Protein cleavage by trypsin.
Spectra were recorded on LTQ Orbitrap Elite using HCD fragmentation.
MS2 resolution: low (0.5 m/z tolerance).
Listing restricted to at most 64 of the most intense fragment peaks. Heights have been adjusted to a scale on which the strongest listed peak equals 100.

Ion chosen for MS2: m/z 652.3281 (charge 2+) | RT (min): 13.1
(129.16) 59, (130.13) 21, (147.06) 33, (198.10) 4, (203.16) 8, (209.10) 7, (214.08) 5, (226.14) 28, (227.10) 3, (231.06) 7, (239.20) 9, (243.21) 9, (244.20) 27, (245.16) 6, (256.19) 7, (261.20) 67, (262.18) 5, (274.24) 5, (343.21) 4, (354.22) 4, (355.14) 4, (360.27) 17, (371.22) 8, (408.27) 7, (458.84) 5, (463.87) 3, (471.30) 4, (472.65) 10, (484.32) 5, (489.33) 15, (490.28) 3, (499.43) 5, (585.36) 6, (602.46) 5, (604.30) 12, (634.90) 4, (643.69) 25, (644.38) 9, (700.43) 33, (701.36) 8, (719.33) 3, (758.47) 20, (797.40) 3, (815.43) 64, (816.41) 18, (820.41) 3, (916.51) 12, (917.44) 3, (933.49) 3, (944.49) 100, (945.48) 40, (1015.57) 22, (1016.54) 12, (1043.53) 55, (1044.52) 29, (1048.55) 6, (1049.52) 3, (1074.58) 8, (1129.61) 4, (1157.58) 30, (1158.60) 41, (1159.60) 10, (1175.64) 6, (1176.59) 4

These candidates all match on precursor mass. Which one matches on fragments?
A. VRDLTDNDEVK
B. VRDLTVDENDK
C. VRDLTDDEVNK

The answer is VRDLTDDEVNK, option C.

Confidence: firm, 99%
Peak annotations:
| m/z | ion |
|---|---|
| 129.16 | y1-H2O |
| 147.06 | y1 |
| 239.20 | b2-NH3 |
| 243.21 | y2-H2O |
| 244.20 | y2-NH3 |
| 256.19 | b2 |
| 261.20 | y2 |
| 354.22 | b3-NH3 |
| 360.27 | y3 |
| 371.22 | b3 |
| 408.27 | b7(2+) |
| 471.30 | y4-H2O |
| 484.32 | b4 |
| 489.33 | y4 |
| 490.28 | y4 isotope |
| 585.36 | b5 |
| 604.30 | y5 |
| 643.69 | parent-H2O(2+) |
| 700.43 | b6 |
| 719.33 | y6 |
| 797.40 | b7-H2O |
| 815.43 | b7 |
| 816.41 | b7 isotope |
| 820.41 | y7 |
| 916.51 | y8-NH3 or a8 |
| 933.49 | y8 |
| 944.49 | b8 |
| 945.48 | b8 isotope |
| 1015.57 | a9 |
| 1043.53 | b9 |
| 1044.52 | b9 isotope |
| 1048.55 | y9 |
| 1049.52 | y9 isotope |
| 1129.61 | a10 |
| 1157.58 | b10 |